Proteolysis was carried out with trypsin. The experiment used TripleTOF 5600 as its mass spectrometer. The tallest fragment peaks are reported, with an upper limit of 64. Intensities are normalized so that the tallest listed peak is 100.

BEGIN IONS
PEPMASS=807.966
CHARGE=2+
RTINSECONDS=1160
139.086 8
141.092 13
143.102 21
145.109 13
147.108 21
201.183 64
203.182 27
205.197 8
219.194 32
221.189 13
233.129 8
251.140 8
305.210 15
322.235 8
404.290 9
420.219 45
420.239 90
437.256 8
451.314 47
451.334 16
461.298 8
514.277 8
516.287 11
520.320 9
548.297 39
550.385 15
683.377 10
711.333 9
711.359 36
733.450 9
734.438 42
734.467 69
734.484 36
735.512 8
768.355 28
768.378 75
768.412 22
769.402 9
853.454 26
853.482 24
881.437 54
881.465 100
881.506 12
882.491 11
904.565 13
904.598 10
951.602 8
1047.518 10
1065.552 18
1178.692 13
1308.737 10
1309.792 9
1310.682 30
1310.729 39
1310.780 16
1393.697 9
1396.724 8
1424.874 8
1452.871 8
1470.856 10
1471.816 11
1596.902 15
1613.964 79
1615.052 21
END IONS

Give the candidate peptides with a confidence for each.
[iTRAQ8plex]-DQYGIPSVK[iTRAQ8plex]
Conf.: very high

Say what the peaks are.
881.465 b5, 420.239 b1, 768.378 b4, 734.467 y4, 451.314 y1, 548.297 b2, 711.359 b3, 1065.552 b7, 305.210 whole tag, 550.385 y2, 904.565 y6

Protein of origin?
Small ribosomal subunit protein uS15 (rps15, A0A097QVR5), residues 56 to 64.

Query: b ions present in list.
b1, b2, b3, b4, b5 and b7.

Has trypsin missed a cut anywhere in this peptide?
No site was missed.